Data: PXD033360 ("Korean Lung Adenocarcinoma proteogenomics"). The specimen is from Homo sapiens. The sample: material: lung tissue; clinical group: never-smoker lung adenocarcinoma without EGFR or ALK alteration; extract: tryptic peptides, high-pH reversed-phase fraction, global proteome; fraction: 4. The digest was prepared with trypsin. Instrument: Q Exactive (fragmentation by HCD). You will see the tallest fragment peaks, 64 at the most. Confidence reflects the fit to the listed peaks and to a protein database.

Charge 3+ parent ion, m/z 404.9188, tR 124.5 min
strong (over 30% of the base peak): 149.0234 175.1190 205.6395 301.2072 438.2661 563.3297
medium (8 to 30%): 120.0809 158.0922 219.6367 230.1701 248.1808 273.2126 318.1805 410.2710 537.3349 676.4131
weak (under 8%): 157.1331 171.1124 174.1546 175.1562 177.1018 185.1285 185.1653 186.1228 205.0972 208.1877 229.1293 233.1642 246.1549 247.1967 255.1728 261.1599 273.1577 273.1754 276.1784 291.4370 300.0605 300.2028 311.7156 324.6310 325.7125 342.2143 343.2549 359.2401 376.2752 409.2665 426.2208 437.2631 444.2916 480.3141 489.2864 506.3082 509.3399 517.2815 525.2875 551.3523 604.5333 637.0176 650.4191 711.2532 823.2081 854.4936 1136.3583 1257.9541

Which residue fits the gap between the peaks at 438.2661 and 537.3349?
They sit 99.0688 apart, and that matches valine (V) (residue mass 99.0684).

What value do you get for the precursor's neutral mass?
The calculation (m/z − 1.00728) × 3 returns 1211.735 Da.

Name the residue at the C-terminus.
R, that is, arginine.

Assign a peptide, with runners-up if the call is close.
#1 (tmt)-AHVLGFLAR - confident

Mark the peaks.
- 120.0809: F immonium
- 157.1331: int(LA-CO)
- 158.0922: y1-NH3
- 171.1124: int(LG)
- 175.1190: y1
- 177.1018: int(GF-CO)
- 185.1285: int(LA)
- 205.0972: int(GF)
- 219.6367: b2(2+)
- 229.1293: y2-NH3
- 230.1701: whole tag
- 233.1642: int(FL-CO)
- 246.1549: y2
- 261.1599: int(FL)
- 273.2126: a1
- 301.2072: b1
- 318.1805: int(LGF)
- 325.7125: b4(2+)
- 342.2143: y3-NH3
- 359.2401: y3
- 410.2710: a2
- 438.2661: b2
- 489.2864: y4-NH3
- 506.3082: y4
- 509.3399: a3
- 537.3349: b3
- 563.3297: y5
- 650.4191: b4
- 676.4131: y6

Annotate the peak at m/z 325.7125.
m/z 325.7125 is assigned as b4(2+), that is, the first 4 residues (AHVL), charge 2+.